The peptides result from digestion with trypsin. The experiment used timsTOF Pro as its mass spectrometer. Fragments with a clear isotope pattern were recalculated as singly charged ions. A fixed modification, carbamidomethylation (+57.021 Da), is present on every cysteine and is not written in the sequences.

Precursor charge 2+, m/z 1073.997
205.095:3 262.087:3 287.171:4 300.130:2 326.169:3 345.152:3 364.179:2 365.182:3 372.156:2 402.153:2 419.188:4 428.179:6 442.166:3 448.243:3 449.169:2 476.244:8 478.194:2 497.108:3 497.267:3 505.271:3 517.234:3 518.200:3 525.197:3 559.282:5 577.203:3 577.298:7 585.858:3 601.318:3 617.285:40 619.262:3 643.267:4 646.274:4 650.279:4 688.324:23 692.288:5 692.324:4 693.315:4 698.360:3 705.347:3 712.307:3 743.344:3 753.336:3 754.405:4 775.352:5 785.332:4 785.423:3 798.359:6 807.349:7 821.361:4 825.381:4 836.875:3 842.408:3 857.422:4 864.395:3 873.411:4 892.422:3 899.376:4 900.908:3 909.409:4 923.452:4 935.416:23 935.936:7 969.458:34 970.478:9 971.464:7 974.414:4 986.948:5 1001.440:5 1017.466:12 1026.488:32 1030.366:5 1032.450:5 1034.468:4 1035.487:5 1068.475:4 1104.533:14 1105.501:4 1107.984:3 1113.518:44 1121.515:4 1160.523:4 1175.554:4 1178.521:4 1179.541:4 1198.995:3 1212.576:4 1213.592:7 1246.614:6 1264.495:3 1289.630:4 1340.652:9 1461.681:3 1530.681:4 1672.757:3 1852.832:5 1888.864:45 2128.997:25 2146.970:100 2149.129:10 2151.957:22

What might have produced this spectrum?
SAFGLTDDQVSGPPSAPTEDR, 99%

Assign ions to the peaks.
345.152 b4-H2O; 419.188 y3; 476.244 b5; 559.282 b6-H2O; 577.298 b6; 617.285 y5; 688.324 y6; 692.324 b7; 775.352 y7; 807.349 b8; 935.416 b9; 969.458 y9; 1017.466 b10-NH3; 1026.488 y10; 1034.468 b10; 1113.518 y11; 1121.515 b11; 1160.523 b12-H2O; 1178.521 b12; 1212.576 y12; 1340.652 y13; 1530.681 b16; 2146.970 p

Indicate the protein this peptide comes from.
TFG protein (Tfg, Q9Z1A1), residues 184 to 204.